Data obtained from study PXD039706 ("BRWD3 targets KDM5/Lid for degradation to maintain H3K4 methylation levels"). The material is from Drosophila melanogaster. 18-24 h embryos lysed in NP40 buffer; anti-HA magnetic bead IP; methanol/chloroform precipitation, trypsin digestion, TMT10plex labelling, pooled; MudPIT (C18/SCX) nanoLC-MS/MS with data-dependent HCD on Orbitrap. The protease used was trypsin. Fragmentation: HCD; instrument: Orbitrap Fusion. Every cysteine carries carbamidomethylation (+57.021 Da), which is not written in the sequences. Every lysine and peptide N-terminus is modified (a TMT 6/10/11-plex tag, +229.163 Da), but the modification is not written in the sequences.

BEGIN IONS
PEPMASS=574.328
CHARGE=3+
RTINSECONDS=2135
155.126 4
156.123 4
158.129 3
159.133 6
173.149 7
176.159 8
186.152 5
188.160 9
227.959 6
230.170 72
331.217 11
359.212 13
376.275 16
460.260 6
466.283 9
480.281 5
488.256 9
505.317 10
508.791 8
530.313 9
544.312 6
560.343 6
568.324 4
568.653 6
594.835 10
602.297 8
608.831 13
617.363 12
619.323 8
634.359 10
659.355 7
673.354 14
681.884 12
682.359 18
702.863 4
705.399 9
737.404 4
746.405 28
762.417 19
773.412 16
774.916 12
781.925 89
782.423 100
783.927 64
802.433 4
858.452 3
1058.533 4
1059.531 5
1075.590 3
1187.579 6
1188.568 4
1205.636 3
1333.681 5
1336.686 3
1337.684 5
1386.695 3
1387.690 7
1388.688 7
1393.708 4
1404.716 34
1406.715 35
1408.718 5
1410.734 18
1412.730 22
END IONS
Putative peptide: EENKGAEEK
ID confidence: 99%
Mods: only the fixed ones; Bond coverage: 8 of 8; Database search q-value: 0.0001; Order not shown by the fragments: none
Peaks accounted for: y1+ at 376.275, y2+ at 505.317, y3+ at 634.359, y4+ at 705.399, y5+ at 762.417, y6++ at 560.343, y7++ at 617.363, y8++ at 681.884, b1+ at 359.212, b2+ at 488.256, b3+ at 602.297, b4++ at 480.281, b5++ at 508.791, b6++ at 544.312, b7++ at 608.831, b8++ at 673.354, a1+ at 331.217, a2+ at 460.260, precursor-H2O+++ at 568.324, precursor-NH3+++ at 568.653, whole tag at 230.170